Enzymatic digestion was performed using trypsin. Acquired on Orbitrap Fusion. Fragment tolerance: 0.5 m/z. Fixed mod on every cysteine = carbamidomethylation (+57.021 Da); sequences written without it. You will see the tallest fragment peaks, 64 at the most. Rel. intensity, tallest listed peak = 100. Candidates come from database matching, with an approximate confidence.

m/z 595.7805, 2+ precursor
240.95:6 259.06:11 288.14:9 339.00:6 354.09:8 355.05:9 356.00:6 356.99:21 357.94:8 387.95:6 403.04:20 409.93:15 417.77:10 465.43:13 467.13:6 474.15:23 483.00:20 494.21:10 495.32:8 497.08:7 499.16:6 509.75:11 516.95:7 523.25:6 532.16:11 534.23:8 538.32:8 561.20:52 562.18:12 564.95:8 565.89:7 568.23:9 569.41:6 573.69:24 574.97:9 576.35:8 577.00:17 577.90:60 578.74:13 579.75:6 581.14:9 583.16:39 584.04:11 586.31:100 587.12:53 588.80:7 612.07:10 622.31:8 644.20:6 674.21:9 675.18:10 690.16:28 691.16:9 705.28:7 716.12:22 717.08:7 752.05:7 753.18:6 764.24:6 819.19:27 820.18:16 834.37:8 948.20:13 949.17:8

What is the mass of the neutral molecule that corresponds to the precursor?
The neutral mass is 1189.546 Da, from (m/z − 1.00728) × 2.

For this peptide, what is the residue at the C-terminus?
Arginine [R].

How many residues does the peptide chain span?
Peptide length = 10 residues.

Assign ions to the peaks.
y2: 288.14
b3-H2O: 354.09
y3: 403.04
y4: 474.15
b4-H2O: 483.00
y5: 561.20
y5 13C: 562.18
precursor-H2O++: 586.31
b5-H2O: 612.07
y6: 690.16
y6 13C: 691.16
y7: 819.19
y7 13C: 820.18
y8: 948.20
y8 13C: 949.17

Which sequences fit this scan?
ELEEESADLR - confident, 99%

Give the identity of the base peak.
That peak, m/z 586.31, is precursor-H2O++: the whole peptide after loss of water.